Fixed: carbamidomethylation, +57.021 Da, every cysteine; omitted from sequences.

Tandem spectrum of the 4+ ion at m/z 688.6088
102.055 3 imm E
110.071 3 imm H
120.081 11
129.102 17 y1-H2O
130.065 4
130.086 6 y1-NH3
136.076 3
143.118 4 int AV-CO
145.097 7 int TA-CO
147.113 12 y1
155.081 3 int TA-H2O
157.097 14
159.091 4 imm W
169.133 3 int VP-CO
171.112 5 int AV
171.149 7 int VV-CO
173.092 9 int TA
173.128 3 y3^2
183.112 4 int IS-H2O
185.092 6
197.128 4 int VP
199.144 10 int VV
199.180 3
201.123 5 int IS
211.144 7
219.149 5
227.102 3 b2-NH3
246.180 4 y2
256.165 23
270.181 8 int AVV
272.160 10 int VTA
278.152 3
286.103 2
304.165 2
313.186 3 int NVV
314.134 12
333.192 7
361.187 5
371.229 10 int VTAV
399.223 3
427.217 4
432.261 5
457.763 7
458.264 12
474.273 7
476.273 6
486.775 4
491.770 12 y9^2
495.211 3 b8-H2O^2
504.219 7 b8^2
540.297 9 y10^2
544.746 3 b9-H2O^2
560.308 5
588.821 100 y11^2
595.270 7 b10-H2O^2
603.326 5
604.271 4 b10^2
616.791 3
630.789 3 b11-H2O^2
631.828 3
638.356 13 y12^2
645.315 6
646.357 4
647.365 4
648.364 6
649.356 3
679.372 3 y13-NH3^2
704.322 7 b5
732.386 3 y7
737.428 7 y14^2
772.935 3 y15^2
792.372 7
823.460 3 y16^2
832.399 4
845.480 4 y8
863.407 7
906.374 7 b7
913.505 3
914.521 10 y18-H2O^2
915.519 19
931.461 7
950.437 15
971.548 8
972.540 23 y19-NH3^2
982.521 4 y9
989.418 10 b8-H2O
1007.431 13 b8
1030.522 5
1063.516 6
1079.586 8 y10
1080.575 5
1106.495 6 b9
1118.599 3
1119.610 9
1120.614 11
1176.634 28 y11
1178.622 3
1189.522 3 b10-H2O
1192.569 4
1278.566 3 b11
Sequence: KDEW(diox)ISDTVTAVVVPPHIDSANVVK
Chance of being right: 85%
Modified residues: dioxidation on W4; Molecular formula: C122H195N31O41; Matched intensity: 59%; Bond coverage: 15 of 24; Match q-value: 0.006; Observed mass: 2750.406 Da; Order not fixed by the main ion series: K1-I5, S6-D7, D19-N22

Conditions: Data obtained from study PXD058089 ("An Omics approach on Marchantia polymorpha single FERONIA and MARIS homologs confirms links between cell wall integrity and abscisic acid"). Taxonomy: Marchantia polymorpha. Conditions of this sample: run type: fraction series; material: thallus with rhizoids; pooled conditions: Tak-1, Tak-2, Mpfer-1, Mpmri-1; extract: strong cation exchange fractionation; fraction: SCX fraction 8. The digestion used trypsin. Mass spectrometer: Q Exactive Plus. Fragmentation method: HCD.